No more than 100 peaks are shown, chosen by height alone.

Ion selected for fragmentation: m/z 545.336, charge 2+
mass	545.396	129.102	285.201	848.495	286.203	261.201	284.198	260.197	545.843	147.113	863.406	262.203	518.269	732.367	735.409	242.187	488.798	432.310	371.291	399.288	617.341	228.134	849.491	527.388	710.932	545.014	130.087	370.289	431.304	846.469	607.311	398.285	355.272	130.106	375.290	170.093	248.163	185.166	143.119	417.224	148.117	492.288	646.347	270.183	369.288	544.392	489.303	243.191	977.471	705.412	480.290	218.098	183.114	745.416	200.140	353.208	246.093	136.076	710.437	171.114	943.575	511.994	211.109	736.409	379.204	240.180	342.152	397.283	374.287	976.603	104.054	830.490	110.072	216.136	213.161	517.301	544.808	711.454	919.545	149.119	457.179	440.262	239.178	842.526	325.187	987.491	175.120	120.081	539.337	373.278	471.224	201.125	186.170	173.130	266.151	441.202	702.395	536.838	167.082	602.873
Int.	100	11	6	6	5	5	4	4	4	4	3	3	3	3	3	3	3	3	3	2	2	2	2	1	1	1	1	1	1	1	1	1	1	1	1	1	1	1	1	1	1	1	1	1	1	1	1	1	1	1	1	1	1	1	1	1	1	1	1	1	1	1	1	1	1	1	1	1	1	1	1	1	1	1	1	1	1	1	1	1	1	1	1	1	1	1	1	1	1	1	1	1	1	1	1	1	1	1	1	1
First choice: LKIKDIMTK [90%]
Molecular formula: C49H92N12O13S
Monoisotopic mass: 1088.6628 Da
Explained intensity: 19%
Backbone bonds with an ion: 8 of 8
Protein match: CBS domain Related protein (MMP0420, Q6M051)
Protein positions: 117-125
Protein's organism: Methanococcus maripaludis
Ion assignments:
129.102 y1-H2O
848.495 y7
147.113 y1
735.409 y6
242.187 b2
488.798 y8 2+
849.491 y7 13C
130.087 y1-NH3
607.311 y5
355.272 b3
130.106 y1-H2O 13C
248.163 y2
148.117 y1 13C
492.288 y4
489.303 y8 2+ 13C
243.191 b2 13C
480.290 y8-NH3 2+
943.575 b8
736.409 y6 13C
379.204 y3
976.603 y8
104.054 imm M
830.490 y7-H2O
842.526 b7
Probably co-isolated: LNMDVTGNAR (2+), giving y1 175.120, b2 228.134, y4 417.224, y5 518.269, y6 617.341, y7 732.367, y8 863.406

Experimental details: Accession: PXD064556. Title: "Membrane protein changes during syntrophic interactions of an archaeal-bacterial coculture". The study covers Nitratidesulfovibrio vulgaris str. Hildenborough and Methanococcus maripaludis S2. Proteins were cut into peptides with trypsin. The spectra come from Orbitrap Exploris 480, and fragmentation was by HCD.